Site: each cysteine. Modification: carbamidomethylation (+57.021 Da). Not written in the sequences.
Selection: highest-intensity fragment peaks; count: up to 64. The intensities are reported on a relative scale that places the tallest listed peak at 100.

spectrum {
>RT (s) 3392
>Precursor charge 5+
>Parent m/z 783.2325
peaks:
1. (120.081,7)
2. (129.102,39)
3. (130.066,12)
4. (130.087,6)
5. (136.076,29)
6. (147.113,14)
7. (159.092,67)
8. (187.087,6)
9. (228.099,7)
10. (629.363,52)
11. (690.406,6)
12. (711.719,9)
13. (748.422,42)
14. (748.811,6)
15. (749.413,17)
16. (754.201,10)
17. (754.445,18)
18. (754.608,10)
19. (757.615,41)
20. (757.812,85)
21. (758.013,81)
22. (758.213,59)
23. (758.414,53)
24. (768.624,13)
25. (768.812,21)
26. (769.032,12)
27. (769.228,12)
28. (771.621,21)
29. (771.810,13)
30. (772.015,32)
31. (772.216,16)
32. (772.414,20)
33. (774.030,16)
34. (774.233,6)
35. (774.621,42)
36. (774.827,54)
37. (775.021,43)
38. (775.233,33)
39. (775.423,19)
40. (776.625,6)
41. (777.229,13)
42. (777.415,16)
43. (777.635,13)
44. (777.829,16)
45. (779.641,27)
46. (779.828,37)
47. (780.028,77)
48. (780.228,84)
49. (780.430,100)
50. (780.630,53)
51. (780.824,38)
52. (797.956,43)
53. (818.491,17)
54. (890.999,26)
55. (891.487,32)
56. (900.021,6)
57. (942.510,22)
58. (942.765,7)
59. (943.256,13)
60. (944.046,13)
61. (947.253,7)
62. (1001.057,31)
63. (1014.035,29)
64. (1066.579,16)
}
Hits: {"GTSVIARNQVRLAEVWMDSYKKIFYRRNLQAAK": "90%"}
Modified residues: none; Elemental formula: C175H283N53O47S; Intensity explained: 44%; Bonds covered: 10 of 32; Source protein: Polypeptide N-acetylgalactosaminyltransferase 6 (GALNT6, Q8NCL4); Location: 420-452; Protein's organism: Homo sapiens; Order not shown by the fragments: G1-E14, I23-A32
Identified fragments: immonium F = 120.081; y1-H2O = 129.102; y1-NH3 = 130.087; immonium Y = 136.076; y1 = 147.113; immonium W = 159.092; b3-H2O = 228.099; y15+++ = 629.363; y11++ = 690.406; b14++ = 748.422; y12++ = 754.445; prec-H2O^5 = 779.641; prec-NH3^5 = 779.828; prec-NH3^5 isotope = 780.028; prec-NH3^5 2nd isotope = 780.228; prec-NH3^5 3rd isotope = 780.430; b15++ = 797.956; y13++ = 818.491; b16++ = 890.999; y14++ = 900.021; y16++ = 1001.057; b18++ = 1014.035; y17++ = 1066.579

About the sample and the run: The material is from Homo sapiens. Digested with trypsin. MS/MS fragmentation: HCD.